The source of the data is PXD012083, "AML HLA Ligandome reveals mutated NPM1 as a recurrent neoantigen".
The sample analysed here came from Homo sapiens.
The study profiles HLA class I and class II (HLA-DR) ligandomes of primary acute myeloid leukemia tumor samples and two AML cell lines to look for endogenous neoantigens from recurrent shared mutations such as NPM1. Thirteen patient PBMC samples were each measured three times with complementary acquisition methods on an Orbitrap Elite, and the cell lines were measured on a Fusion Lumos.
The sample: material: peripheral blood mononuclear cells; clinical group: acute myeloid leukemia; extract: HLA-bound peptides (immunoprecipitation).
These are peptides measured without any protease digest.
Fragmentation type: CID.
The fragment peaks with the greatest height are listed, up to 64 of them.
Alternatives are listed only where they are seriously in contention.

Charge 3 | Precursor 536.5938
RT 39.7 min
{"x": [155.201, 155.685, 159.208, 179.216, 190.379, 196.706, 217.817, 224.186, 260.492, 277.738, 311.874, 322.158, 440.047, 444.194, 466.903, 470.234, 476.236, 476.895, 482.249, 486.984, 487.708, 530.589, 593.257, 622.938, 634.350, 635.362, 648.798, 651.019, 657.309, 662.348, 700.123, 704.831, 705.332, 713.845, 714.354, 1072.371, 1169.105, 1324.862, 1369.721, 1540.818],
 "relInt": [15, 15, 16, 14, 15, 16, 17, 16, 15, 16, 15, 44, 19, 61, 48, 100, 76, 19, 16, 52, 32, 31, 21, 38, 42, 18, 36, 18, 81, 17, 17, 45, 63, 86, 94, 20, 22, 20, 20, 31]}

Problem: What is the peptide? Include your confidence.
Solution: KRNEDEDSPNKLY 0.99

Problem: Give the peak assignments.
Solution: {"322.16": "b(5)^2", "444.19": "b(7)^2", "487.71": "b(8)^2", "530.59": "p-H2O^3", "593.26": "b(10)^2", "634.35": "y(5)", "648.80": "b(11)-NH3^2", "657.31": "b(11)^2", "704.83": "b(12)-H2O^2", "705.33": "b(12)-NH3^2", "713.85": "b(12)^2"}